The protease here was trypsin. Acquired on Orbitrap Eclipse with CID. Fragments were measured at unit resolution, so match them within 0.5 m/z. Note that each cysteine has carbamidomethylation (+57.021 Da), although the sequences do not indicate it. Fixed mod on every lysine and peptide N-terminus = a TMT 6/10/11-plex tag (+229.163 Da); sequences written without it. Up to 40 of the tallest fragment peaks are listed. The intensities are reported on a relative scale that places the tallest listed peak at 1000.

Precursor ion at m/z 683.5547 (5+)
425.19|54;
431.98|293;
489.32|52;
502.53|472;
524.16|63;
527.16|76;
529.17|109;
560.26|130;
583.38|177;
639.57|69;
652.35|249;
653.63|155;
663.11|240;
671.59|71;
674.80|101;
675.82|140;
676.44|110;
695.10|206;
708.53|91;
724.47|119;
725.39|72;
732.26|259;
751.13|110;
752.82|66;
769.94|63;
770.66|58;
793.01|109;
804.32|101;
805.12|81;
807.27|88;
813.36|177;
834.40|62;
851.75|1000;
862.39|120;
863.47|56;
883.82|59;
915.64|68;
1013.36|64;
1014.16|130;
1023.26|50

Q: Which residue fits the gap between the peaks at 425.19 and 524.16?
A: The spacing comes out at 98.97. That corresponds to valine (V), residue mass 99.07.

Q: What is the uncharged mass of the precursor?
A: The neutral mass is 3412.737 Da, from (m/z − 1.00728) × 5.

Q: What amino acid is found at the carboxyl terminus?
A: That is arginine (R).

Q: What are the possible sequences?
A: FILREDPAYLHYYDPAGGEDPLGAVHLR, probability 99%

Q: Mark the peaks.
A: 425.19 (y3) | 431.98 (y8++) | 489.32 (y9++) | 502.53 (b6++) | 524.16 (y4) | 652.35 (y6) | 695.10 (y14++) | 708.53 (b15+++) | 724.47 (b10++) | 732.26 (b16+++) | 793.01 (b11++) | 813.36 (b19+++) | 851.75 (b20+++) | 862.39 (y8) | 863.47 (y8 isotope) | 915.64 (y17++)

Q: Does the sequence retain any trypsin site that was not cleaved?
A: 1, located after R4.

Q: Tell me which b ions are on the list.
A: b6, b10, b11, b15, b16, b19 and b20.

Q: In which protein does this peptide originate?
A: Pleckstrin (Plek, Q9JHK5), residues 266 to 293.

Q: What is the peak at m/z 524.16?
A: That peak, m/z 524.16, is y4: the last 4 residues (VHLR), charge 1+.